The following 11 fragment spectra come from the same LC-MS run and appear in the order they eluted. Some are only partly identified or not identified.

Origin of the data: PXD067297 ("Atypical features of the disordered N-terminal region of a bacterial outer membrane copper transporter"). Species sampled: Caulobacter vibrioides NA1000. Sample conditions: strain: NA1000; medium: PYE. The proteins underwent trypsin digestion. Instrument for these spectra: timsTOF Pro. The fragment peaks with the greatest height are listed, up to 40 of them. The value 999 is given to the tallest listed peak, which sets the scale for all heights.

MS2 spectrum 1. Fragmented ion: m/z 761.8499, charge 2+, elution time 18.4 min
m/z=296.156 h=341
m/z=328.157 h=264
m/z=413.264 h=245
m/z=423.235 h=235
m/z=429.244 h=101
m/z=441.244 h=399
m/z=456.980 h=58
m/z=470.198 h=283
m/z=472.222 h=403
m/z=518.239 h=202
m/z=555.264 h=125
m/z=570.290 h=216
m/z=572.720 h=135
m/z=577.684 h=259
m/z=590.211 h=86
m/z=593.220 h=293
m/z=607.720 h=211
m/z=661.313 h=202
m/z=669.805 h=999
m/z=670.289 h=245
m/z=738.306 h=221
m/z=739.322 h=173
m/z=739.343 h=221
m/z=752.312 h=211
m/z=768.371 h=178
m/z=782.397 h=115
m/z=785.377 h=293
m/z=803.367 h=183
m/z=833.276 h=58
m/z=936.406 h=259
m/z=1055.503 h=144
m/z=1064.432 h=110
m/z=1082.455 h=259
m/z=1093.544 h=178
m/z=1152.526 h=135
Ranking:
#1 AGAQIETNPGNC(cam)YK, 0.70
Peaks accounted for: 328.16 = b_4; 423.24 = b_5-H2O; 441.24 = b_5; 470.20 = y_3; 570.29 = b_6; 785.38 = b_8; 936.41 = y_8-NH3; 1064.43 = y_9-H2O; 1082.46 = y_9

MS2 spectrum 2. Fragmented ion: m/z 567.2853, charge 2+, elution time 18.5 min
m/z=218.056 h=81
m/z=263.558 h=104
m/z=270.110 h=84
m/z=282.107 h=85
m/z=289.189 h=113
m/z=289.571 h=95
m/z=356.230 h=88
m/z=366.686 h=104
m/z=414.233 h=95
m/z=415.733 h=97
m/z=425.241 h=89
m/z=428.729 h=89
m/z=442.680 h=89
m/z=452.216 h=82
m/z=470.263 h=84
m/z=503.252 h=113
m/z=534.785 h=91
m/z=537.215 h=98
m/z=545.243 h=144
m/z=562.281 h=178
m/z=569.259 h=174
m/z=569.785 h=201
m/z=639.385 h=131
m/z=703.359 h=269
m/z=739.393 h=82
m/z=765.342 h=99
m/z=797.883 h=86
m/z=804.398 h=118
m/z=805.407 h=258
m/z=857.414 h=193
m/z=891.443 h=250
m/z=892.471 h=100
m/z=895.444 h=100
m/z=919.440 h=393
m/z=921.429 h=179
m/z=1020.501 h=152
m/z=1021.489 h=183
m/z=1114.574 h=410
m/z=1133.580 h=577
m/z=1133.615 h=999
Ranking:
#1 LTDTADDIAAK, 0.99
Chemical formula: C47H80N12O20
Bond coverage: 5 of 10
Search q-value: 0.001
Termini: one end was not made by the enzyme
Peaks accounted for: 289.19 = y_3; 703.36 = y_7; 804.40 = y_8; 919.44 = y_9; 1020.50 = y_10; 1133.58 = precursor

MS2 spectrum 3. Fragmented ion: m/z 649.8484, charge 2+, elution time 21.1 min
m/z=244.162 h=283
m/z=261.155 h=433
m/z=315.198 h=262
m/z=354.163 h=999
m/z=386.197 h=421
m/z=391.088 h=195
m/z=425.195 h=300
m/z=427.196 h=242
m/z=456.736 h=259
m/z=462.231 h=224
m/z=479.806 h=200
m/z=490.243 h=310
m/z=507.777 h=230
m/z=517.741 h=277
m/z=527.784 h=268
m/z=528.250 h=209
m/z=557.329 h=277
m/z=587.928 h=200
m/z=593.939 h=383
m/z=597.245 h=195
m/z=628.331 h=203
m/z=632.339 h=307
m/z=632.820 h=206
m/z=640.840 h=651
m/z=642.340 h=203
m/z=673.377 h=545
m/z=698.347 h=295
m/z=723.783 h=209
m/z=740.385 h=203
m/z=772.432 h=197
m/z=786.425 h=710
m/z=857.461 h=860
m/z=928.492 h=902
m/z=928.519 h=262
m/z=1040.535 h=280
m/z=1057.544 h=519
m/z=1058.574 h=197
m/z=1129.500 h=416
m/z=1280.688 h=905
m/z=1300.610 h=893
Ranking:
#1 QLQ(deam)AANANIGAAR, 0.70
Peaks accounted for: 354.16 = b_3-NH3; 640.84 = precursor-H2O++; 698.35 = b_7; 786.43 = y_8; 857.46 = y_9; 928.49 = y_10; 1057.54 = y_11

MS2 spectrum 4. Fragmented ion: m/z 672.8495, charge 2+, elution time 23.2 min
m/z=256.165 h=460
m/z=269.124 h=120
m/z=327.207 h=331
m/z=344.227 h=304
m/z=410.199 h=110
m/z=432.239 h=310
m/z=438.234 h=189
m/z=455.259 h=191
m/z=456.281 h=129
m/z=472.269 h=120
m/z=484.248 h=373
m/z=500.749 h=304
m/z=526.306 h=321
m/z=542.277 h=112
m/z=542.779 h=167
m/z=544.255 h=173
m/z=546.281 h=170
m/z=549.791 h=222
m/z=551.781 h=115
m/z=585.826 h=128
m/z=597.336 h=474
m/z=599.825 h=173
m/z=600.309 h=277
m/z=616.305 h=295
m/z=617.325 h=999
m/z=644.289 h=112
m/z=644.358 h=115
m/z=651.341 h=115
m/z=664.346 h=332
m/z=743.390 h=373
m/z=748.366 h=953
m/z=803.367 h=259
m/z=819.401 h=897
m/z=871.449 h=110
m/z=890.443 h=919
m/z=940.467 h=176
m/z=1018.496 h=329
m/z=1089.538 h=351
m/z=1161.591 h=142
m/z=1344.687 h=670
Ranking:
#1 LAAAQAAMANK(cam)VE, 0.70
Peaks accounted for: 256.17 = b_3; 327.21 = b_4; 410.20 = y_7++; 432.24 = y_3; 438.23 = b_5-NH3; 455.26 = b_5; 500.75 = y_9-H2O++; 526.31 = b_6; 546.28 = y_4; 549.79 = b_11++; 597.34 = b_7; 600.31 = y_5-NH3; 616.31 = y_12++; 617.33 = y_5; 664.35 = precursor-NH3++; 748.37 = y_6; 819.40 = y_7; 890.44 = y_8; 1018.50 = y_9; 1089.54 = y_10; 1344.69 = precursor

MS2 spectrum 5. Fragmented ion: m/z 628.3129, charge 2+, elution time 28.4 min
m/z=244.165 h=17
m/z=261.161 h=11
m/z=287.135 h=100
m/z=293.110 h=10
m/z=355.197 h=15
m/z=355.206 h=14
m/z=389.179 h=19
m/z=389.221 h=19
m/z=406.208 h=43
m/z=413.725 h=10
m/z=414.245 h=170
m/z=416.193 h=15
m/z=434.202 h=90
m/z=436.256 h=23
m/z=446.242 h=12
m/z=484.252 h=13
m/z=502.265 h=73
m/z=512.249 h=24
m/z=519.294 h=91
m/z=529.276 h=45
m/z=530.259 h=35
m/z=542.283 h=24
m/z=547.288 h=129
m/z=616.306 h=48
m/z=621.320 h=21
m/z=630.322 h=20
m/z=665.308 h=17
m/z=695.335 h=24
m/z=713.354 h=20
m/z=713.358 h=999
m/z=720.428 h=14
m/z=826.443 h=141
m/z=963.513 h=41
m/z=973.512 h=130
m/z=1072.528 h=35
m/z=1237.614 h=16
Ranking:
#1 YEN(deam)QVYTLPK, 0.25
#2 YENQ(deam)VYTLPK, 0.20
The fragments leave the site open.
Peaks accounted for, taking the likeliest candidate: 244.17 = y_2; 293.11 = b_2; 720.43 = y_6; 963.51 = y_8

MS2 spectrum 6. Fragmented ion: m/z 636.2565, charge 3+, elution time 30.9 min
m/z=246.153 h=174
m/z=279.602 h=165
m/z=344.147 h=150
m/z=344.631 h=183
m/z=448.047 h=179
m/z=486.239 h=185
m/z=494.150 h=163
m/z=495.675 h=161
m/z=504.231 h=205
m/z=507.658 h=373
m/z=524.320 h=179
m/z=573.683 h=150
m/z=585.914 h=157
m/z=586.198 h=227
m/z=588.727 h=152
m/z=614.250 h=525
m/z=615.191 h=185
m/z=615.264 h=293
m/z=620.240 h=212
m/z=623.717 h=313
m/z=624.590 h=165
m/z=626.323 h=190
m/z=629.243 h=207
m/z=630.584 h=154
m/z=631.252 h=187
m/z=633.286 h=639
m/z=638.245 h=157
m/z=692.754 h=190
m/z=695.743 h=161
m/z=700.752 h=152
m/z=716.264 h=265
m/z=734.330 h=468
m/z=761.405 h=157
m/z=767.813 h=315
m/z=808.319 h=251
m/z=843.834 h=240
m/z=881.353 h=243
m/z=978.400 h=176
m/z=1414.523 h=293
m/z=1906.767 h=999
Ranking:
#1 FGATVSVVDEDTEEEAR + an iron(III) ion in place of three protons (+52.911 Da) (site open), 0.40
Peaks accounted for: 246.15 = y_2; 486.24 = y_4-H2O; 573.68 = y_9++; 615.26 = y_5-H2O; 630.58 = precursor-NH3+++; 633.29 = y_5; 716.26 = y_12++; 734.33 = y_6; 761.41 = b_8; 978.40 = y_8

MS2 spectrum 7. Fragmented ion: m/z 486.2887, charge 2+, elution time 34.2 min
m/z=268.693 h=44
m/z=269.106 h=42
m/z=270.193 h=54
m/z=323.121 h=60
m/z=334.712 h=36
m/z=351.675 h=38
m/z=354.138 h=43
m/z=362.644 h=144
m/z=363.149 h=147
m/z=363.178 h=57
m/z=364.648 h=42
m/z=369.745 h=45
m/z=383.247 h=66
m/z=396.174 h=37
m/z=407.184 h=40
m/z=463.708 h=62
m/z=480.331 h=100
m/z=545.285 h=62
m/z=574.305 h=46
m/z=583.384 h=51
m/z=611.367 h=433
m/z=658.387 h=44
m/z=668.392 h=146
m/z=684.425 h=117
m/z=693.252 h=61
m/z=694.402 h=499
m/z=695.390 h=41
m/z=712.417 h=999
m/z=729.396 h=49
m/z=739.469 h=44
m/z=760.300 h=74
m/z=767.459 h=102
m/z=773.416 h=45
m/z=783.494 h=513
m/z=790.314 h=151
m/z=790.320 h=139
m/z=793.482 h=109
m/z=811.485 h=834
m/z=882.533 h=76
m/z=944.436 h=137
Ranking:
#1 LRPLMTVAA, 0.99
Chemical formula: C43H78N12O11S
Bond coverage: 6 of 8
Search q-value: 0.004
Termini: one end was not made by the enzyme
Peaks accounted for: 270.19 = b_2; 480.33 = b_4; 611.37 = b_5; 684.43 = a_6; 694.40 = b_6-H2O; 695.39 = b_6-NH3; 712.42 = b_6; 783.49 = a_7; 793.48 = b_7-H2O; 811.49 = b_7; 882.53 = b_8

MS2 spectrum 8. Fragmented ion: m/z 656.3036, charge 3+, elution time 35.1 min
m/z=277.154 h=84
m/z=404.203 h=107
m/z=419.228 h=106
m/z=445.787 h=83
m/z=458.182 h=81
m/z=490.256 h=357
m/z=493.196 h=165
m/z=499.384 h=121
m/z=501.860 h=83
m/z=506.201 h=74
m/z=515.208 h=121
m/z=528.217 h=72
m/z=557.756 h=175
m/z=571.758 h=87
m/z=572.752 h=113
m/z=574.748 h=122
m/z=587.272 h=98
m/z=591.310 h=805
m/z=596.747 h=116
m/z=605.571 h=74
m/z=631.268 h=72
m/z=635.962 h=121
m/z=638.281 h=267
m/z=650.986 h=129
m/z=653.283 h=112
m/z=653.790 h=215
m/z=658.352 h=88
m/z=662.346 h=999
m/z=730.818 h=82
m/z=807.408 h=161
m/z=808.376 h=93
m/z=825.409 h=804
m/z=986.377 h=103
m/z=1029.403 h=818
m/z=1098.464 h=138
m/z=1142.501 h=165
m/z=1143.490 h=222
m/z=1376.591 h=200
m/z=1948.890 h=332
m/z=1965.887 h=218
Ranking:
#1 AEYAVSPDTAIYATATGNK with an aluminium ion in place of three protons (+23.958 Da); the site is not settled, 0.40
Peaks accounted for: 277.15 = internal IY; 404.20 = y_8-H2O++; 419.23 = y_4; 490.26 = y_5; 591.31 = y_6; 662.35 = y_7; 807.41 = y_8-H2O; 808.38 = y_8-NH3; 825.41 = y_8; 1029.40 = b_10; 1142.50 = b_11; 1376.59 = b_13

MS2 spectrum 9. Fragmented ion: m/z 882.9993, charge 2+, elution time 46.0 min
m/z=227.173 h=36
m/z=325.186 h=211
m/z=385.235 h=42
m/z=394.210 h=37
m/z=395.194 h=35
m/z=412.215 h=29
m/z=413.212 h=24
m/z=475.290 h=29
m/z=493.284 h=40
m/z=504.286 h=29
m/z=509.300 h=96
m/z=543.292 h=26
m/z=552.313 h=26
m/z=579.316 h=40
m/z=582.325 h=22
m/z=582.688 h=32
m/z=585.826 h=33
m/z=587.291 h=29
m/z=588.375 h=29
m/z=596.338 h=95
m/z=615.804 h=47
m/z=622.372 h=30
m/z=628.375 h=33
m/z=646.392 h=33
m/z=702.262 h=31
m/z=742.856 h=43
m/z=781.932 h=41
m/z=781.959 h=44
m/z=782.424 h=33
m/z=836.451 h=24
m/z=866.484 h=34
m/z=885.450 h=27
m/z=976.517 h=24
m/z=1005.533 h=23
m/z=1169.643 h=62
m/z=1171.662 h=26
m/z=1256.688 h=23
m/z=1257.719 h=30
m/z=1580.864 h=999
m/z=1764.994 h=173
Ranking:
#1 ALPNISPLQADGLQSLK, 0.55
Peaks accounted for: 325.19 = internal LPN; 475.29 = y_4; 509.30 = b_5; 579.32 = b_6-NH3; 588.38 = y_5; 596.34 = b_6; 628.38 = y_6-NH3; 781.93 = y_15-H2O++; 782.42 = y_15-NH3++; 1169.64 = y_11; 1256.69 = y_12; 1580.86 = y_15; 1764.99 = precursor

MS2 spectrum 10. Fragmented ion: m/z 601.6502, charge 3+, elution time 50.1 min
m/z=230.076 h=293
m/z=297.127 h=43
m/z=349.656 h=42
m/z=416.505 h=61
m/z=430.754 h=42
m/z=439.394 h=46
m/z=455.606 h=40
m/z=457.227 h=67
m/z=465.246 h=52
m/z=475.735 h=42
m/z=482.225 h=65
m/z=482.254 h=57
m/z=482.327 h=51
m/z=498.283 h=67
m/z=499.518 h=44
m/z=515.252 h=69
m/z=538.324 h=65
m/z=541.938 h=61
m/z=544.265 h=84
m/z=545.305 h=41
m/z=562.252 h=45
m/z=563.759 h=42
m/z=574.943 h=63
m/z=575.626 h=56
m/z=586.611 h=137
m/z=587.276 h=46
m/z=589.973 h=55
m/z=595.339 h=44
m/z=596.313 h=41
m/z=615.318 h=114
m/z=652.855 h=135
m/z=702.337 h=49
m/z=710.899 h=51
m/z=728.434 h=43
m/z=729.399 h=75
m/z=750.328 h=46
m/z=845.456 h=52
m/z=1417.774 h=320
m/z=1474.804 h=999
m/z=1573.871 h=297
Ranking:
#1 NN(deam)VGLDLLDHLTHNVK, 0.55
#2 N(deam)NVGLDLLDHLTHNVK, 0.25
The fragments leave the site open.
Peaks accounted for, taking the likeliest candidate: 230.08 = b_2; 457.23 = internal DLLD; 482.23 = b_5-NH3; 482.25 = y_8++; 595.34 = y_10++; 652.86 = y_11++; 1417.77 = y_12; 1474.80 = y_13; 1573.87 = y_14

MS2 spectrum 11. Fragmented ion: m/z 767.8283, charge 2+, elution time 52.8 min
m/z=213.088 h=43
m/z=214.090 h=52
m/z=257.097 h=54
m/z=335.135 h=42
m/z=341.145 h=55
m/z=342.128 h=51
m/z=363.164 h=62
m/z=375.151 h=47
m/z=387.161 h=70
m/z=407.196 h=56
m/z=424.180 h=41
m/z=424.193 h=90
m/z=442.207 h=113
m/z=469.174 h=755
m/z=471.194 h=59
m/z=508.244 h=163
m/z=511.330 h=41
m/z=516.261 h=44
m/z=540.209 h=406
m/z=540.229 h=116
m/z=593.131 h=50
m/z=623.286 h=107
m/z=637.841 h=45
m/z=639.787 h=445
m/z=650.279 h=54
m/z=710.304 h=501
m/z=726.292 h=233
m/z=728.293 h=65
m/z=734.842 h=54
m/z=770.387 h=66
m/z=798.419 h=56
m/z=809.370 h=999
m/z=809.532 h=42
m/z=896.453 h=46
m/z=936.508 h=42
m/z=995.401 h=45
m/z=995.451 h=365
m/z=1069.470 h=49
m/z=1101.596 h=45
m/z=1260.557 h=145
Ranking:
#1 C(pyrocam)LPDAWVSDTEMK, 0.75
Peaks accounted for: 213.09 = internal PD; 257.10 = b_2; 407.20 = y_3; 469.17 = b_4; 508.24 = y_4; 540.21 = b_5; 639.79 = y_11++; 710.30 = y_6; 726.29 = b_6; 809.37 = y_7; 995.45 = y_8; 1260.56 = y_11-H2O